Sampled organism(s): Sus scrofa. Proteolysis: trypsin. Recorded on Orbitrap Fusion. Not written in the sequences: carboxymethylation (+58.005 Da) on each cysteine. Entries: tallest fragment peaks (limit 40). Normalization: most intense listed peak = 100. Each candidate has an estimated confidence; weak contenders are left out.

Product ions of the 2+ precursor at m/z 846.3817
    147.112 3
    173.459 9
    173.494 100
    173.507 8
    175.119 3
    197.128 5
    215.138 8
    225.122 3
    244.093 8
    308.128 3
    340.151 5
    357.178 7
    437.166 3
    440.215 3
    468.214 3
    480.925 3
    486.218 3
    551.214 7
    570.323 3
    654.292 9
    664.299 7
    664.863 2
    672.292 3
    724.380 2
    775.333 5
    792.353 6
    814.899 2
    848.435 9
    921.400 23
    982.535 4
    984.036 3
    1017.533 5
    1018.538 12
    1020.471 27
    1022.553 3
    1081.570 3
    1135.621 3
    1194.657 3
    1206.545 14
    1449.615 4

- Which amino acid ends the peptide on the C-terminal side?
  Lysine, symbol K.

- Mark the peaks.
  147.112 is y1, 215.138 is a2, 225.122 is b2-H2O, 244.093 is DQ internal, 308.128 is y2, 340.151 is b3-H2O, 357.178 is LDQ internal, 437.166 is y3, 468.214 is b4-H2O, 486.218 is b4, 551.214 is y4, 654.292 is b5-H2O, 664.299 is y5, 672.292 is b5, 775.333 is y6-NH3, 792.353 is y6, 921.400 is y7, 1020.471 is y8, 1206.545 is y9, 1449.615 is y11

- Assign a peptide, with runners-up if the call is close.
  * ELDQWVEQLNECK	0.99

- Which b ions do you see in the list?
  b4 and b5.

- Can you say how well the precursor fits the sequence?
  The theoretical m/z is 846.3827, which gives an error of -1.2 ppm.

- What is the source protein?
  Serine/threonine-protein phosphatase (A0A8D1JFD8), residues 176 to 188 (other genes whose proteins hold it: 3).

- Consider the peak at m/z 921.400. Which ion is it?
  m/z 921.400 is labelled y7, which refers to the last 7 residues (EQLNECK), charge 1+.